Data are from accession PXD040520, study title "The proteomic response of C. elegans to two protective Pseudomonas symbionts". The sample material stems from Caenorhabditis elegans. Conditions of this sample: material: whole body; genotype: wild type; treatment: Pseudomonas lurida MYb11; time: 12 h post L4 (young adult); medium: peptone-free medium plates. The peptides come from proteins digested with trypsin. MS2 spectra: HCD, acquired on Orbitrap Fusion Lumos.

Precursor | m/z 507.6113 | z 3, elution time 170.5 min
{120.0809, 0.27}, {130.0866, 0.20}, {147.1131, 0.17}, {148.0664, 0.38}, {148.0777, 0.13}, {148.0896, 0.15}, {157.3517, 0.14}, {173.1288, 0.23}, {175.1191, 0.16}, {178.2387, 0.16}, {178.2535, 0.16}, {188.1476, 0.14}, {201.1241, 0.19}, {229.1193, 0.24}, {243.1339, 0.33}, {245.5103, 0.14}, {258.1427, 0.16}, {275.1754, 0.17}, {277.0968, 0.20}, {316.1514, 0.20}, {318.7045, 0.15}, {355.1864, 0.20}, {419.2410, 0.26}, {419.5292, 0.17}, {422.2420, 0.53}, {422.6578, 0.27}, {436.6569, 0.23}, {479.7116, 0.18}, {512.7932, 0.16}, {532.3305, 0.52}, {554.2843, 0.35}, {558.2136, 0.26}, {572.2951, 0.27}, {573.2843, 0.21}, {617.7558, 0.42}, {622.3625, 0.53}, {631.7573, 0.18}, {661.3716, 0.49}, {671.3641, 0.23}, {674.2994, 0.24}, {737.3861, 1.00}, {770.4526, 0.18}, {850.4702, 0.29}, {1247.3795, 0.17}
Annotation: 120.08 = F immonium, 130.09 = y1-NH3, 147.11 = y1, 173.13 = a2, 201.12 = b2, 229.12 = int(EV), 243.13 = int(IE), 258.14 = y2-NH3, 275.18 = y2, 316.15 = int(LDS), 422.24 = y3, 554.28 = b5-H2O, 572.30 = b5, 622.36 = y5, 671.36 = b6, 737.39 = y6, 850.47 = y7
First choice: VTIEEVLDSIFQK
Assignment confidence: secure
PTMs: none
Formula: C69H113N15O23
Monoisotopic mass: 1519.8134 Da
Explained intensity: 47%
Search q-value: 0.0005
Protein match: Apical junction molecule ajm-1 (ajm-1, A0A1C3NSL9)
Position in protein: 1372-1384
Species: Caenorhabditis elegans
Neutral mass: 1519.812 Da
Order taken from the database: V1-T2, I3-E5, S9-I10